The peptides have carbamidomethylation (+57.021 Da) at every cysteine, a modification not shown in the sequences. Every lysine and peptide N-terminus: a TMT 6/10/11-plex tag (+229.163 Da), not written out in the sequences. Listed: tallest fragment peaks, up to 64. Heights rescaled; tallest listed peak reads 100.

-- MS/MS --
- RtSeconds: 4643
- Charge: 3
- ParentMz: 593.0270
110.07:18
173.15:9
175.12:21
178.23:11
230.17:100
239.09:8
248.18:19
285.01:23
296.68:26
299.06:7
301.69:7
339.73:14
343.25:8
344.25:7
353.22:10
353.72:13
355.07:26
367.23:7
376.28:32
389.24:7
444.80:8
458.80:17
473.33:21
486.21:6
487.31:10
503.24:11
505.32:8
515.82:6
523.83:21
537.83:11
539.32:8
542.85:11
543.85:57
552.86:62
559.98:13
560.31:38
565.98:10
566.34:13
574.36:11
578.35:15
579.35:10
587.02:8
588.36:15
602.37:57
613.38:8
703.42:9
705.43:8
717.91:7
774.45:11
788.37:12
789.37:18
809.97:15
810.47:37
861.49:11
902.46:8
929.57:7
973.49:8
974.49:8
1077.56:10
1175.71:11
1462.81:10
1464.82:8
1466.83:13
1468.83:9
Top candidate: LKSEGTTPEK
Posterior probability: 0.99
Competing matches: none found
Modifications: only the fixed ones
Mass error: -0.6 ppm
Bonds covered: 8 of 9
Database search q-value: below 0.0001
Source protein: Myb-binding protein 1A (Mybbp1a, Q7TPV4)
Protein positions: 1185-1194
Protein's organism: Mus musculus
Order not shown by the fragments: S3-E4
Peak identities:
  230.17 whole tag
  301.69 y3++
  343.25 b1+
  376.28 y1+
  458.80 b4++
  487.31 b5++
  505.32 y2+
  537.83 b6++
  579.35 b7-H2O++
  587.02 prec-H2O+++
  588.36 b7++
  602.37 y3+
  703.42 y4+
  717.91 y9++
  861.49 y6+
  1077.56 y8+
  1175.71 b7+

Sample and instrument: The sample analysed here came from Mus musculus. Sample conditions: strain: mouse embryonic fibroblasts; material: cells; medium: 25 mM glucose medium; extract: Fe-NTA phosphopeptide enrichment; mixed genotypes: IRE1 knockout and IRE1 knockout with IRE1-HA re-expression. The digest was prepared with trypsin. Instrument: Orbitrap Fusion Lumos; fragmentation: HCD.